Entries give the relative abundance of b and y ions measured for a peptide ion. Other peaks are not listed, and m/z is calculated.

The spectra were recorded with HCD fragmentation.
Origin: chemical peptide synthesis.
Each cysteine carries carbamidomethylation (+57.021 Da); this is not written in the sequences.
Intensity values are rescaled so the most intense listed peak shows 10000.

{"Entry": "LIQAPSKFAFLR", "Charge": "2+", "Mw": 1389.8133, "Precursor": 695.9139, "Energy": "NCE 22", "data": {"175.119": [1223, "y1"], "227.175": [1516, "b2"], "355.234": [4375, "b3"], "426.271": [3369, "b4"], "483.282": [1434, "y8^2+"], "506.309": [428, "y4"], "518.801": [1993, "y9^2+"], "582.830": [10000, "y10^2+"], "639.372": [2090, "y11^2+"], "868.504": [232, "y7"], "965.557": [8379, "y8"], "1036.594": [3516, "y9"], "1164.652": [1985, "y10"], "1216.709": [496, "b11"]}}

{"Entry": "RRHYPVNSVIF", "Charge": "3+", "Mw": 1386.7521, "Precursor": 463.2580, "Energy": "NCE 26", "data": {"166.086": [3286, "y1"], "279.170": [912, "y2"], "313.210": [45, "b2"], "405.230": [72, "b6^2+"], "462.252": [435, "b7^2+"], "505.768": [3508, "b8^2+"], "538.282": [66, "y9^2+"], "555.302": [10000, "b9^2+"], "611.844": [8081, "b10^2+"], "613.332": [35, "b4"], "1109.596": [75, "b9"]}}

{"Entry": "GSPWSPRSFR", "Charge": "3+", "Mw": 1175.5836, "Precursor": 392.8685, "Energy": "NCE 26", "data": {"145.061": [767, "b2"], "175.119": [207, "y1"], "242.114": [17, "b3"], "322.187": [21, "y2"], "331.690": [237, "y5^2+"], "375.206": [1967, "y6^2+"], "409.219": [85, "y3"], "468.246": [5835, "y7^2+"], "516.772": [10000, "y8^2+"], "662.373": [53, "y5"], "749.405": [86, "y6"], "935.485": [18, "y7"]}}

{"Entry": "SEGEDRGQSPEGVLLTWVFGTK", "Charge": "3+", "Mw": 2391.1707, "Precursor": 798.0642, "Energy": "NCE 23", "data": {"147.113": [1055, "y1"], "217.082": [1302, "b2"], "276.163": [168, "y5^2+"], "305.182": [1395, "y3"], "403.146": [202, "b4"], "419.727": [225, "y7^2+"], "430.181": [228, "b8^2+"], "452.250": [1968, "y4"], "473.697": [505, "b9^2+"], "522.223": [403, "b10^2+"], "532.811": [845, "y9^2+"], "551.319": [1531, "y5"], "582.345": [288, "y10^2+"], "586.744": [2180, "b11^2+"], "610.856": [357, "y11^2+"], "615.255": [4165, "b12^2+"], "664.789": [10000, "b13^2+"], "721.331": [8291, "b14^2+"], "723.903": [3760, "y13^2+"], "737.398": [4299, "y6"], "767.419": [1248, "y14^2+"], "777.873": [3965, "b15^2+"], "828.397": [2065, "b16^2+"], "838.446": [8828, "y7"], "859.354": [1422, "b8"], "946.386": [2478, "b9"], "951.530": [6934, "y8"], "970.971": [476, "b18^2+"], "1064.614": [4717, "y9"], "1088.555": [1597, "y20^2+"], "1220.704": [1115, "y11"], "1229.503": [608, "b12"], "1328.571": [1185, "b13"], "1441.655": [356, "b14"], "1446.799": [288, "y13"]}}

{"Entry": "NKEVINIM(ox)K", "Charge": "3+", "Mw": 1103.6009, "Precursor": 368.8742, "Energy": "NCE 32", "data": {"147.113": [7778, "y1"], "204.120": [1180, "y3^2+"], "243.145": [4265, "b2"], "294.148": [7588, "y2"], "372.188": [7041, "b3"], "407.232": [6089, "y3"], "471.256": [10000, "b4"], "521.275": [3633, "y4"]}}

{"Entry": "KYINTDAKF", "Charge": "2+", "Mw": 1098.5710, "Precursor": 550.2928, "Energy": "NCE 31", "data": {"166.086": [4415, "y1"], "292.166": [2778, "b2"], "294.181": [7076, "y2"], "365.218": [6045, "y3"], "405.250": [4112, "b3"], "480.245": [1322, "y4"], "519.293": [928, "b4"], "581.293": [2535, "y5"], "620.340": [1371, "b5"], "695.336": [5713, "y6"], "735.367": [10000, "b6"], "806.404": [9539, "b7"], "808.420": [9890, "y7"], "934.499": [1933, "b8"], "971.483": [8640, "y8"]}}

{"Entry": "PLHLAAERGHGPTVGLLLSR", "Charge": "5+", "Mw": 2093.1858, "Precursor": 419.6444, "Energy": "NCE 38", "data": {"175.119": [5039, "y1"], "188.121": [214, "y3^2+"], "211.144": [945, "b2"], "262.151": [5620, "y2"], "348.203": [2308, "b3"], "361.533": [1010, "b10^3+"], "375.235": [10000, "y3"], "380.540": [782, "b11^3+"], "446.574": [437, "b13^3+"], "461.287": [768, "b4"], "488.319": [4065, "y4"], "532.324": [371, "b5"], "541.796": [1045, "b10^2+"], "570.307": [3452, "b11^2+"], "658.425": [486, "y6"], "669.357": [438, "b13^2+"], "747.402": [473, "b15^2+"], "1082.585": [360, "b10"]}}

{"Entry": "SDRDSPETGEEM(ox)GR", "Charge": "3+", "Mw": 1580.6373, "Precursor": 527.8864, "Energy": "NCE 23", "data": {"232.140": [1174, "y2"], "329.643": [2294, "b6^2+"], "347.645": [3630, "y6^2+"], "379.176": [1676, "y3"], "394.164": [5986, "b7^2+"], "398.169": [10000, "y7^2+"], "444.688": [8379, "b8^2+"], "473.199": [3450, "b9^2+"], "508.218": [5444, "y4"], "511.216": [2417, "y9^2+"], "537.720": [3489, "b10^2+"], "561.226": [2961, "b5"], "602.242": [1011, "b11^2+"], "637.261": [4146, "y5"], "694.282": [9600, "y6"], "787.322": [8525, "b7"], "795.330": [6074, "y7"], "888.369": [2739, "b8"]}}

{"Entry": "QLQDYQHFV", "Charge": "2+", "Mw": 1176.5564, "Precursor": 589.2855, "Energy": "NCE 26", "data": {"118.086": [1242, "y1"], "242.150": [4507, "b2"], "265.155": [2971, "y2"], "402.214": [4639, "y3"], "530.272": [2971, "y4"], "530.746": [1851, "b8^2+"], "693.336": [6914, "y5"], "808.362": [10000, "y6"], "936.421": [6890, "y7"]}}

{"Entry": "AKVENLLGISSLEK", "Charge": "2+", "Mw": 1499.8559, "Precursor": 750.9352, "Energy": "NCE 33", "data": {"147.113": [2939, "y1"], "200.139": [9404, "b2"], "276.155": [2264, "y2"], "299.208": [4370, "b3"], "389.239": [1126, "y3"], "413.245": [207, "b8^2+"], "428.250": [2578, "b4"], "476.271": [2311, "y4"], "542.293": [648, "b5"], "563.304": [6167, "y5"], "655.377": [1530, "b6"], "676.388": [1467, "y6"], "715.417": [1733, "y13^2+"], "733.409": [10000, "y7"], "768.461": [1598, "b7"], "825.483": [841, "b8"], "846.493": [7974, "y8"], "938.567": [978, "b9"], "959.577": [2520, "y9"], "1025.599": [240, "b10"], "1073.620": [3738, "y10"], "1112.631": [537, "b11"], "1202.663": [5767, "y11"], "1225.715": [351, "b12"], "1301.731": [5688, "y12"], "1354.758": [274, "b13"]}}

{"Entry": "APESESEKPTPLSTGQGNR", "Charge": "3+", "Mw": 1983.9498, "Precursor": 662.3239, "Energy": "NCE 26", "data": {"169.097": [3035, "b2"], "175.119": [274, "y1"], "289.162": [75, "y2"], "298.140": [3135, "b3"], "316.659": [615, "y6^2+"], "346.183": [934, "y3"], "360.175": [632, "y7^2+"], "385.172": [942, "b4"], "465.244": [6852, "y9^2+"], "474.242": [794, "y4"], "478.222": [133, "b9^2+"], "514.214": [1803, "b5"], "515.767": [114, "y10^2+"], "528.746": [1511, "b10^2+"], "531.263": [3364, "y5"], "564.294": [1732, "y11^2+"], "577.272": [542, "b11^2+"], "601.246": [441, "b6"], "628.341": [1288, "y12^2+"], "632.311": [3251, "y6"], "633.814": [2973, "b12^2+"], "677.330": [1241, "b13^2+"], "692.863": [676, "y13^2+"], "719.343": [7089, "y7"], "727.854": [905, "b14^2+"], "730.289": [884, "b7"], "736.379": [5000, "y14^2+"], "756.365": [124, "b15^2+"], "800.900": [3361, "y15^2+"], "820.394": [306, "b16^2+"], "832.427": [1100, "y8"], "844.416": [10000, "y16^2+"], "858.384": [1027, "b8"], "908.937": [9380, "y17^2+"], "929.480": [3849, "y9"], "957.464": [1023, "y18^2+"], "1030.528": [272, "y10"], "1056.484": [2299, "b10"], "1127.580": [1354, "y11"], "1266.621": [146, "b12"]}}

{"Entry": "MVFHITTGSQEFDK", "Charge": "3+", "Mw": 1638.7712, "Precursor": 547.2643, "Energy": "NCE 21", "data": {"147.113": [454, "y1"], "231.116": [2556, "b2"], "258.125": [42, "b4^2+"], "262.140": [316, "y2"], "314.667": [403, "b5^2+"], "333.658": [424, "y5^2+"], "365.191": [1495, "b6^2+"], "377.174": [782, "y6^2+"], "378.185": [72, "b3"], "405.685": [684, "y7^2+"], "409.208": [717, "y3"], "415.715": [291, "b7^2+"], "444.226": [305, "b8^2+"], "456.209": [1167, "y8^2+"], "487.742": [548, "b9^2+"], "506.733": [378, "y9^2+"], "515.244": [685, "b4"], "538.251": [2048, "y4"], "551.771": [314, "b10^2+"], "563.275": [173, "y10^2+"], "616.292": [394, "b11^2+"], "628.328": [614, "b5"], "631.804": [709, "y11^2+"], "666.309": [1312, "y5"], "705.338": [10000, "y12^2+"], "729.375": [997, "b6"], "747.340": [258, "b13^2+"], "753.341": [1247, "y6"], "754.873": [6670, "y13^2+"], "810.363": [2411, "y7"], "830.423": [346, "b7"], "887.444": [386, "b8"], "911.411": [1676, "y8"], "974.476": [180, "b9"], "1012.458": [881, "y9"], "1102.535": [59, "b10"], "1125.542": [448, "y10"], "1231.578": [67, "b11"]}}

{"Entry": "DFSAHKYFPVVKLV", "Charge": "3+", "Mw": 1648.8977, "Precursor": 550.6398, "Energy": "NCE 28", "data": {"118.086": [1293, "y1"], "231.170": [1543, "y2"], "263.103": [2646, "b2"], "327.731": [10000, "y6^2+"], "350.135": [817, "b3"], "359.265": [1993, "y3"], "401.265": [1494, "y7^2+"], "425.198": [1116, "b7^2+"], "458.334": [1990, "y4"], "482.797": [166, "y8^2+"], "498.732": [4973, "b8^2+"], "546.844": [598, "y9^2+"], "547.259": [856, "b9^2+"], "557.402": [1110, "y5"], "558.231": [618, "b5"], "596.793": [1017, "b10^2+"], "615.374": [1510, "y10^2+"], "646.327": [1081, "b11^2+"], "650.892": [1290, "y11^2+"], "654.455": [7622, "y6"], "686.326": [816, "b6"], "694.408": [4983, "y12^2+"], "710.375": [1044, "b12^2+"], "766.917": [1024, "b13^2+"], "801.523": [517, "y7"], "849.389": [1163, "b7"], "964.587": [207, "y8"], "996.457": [2045, "b8"], "1092.682": [157, "y9"], "1192.579": [144, "b10"], "1291.647": [158, "b11"]}}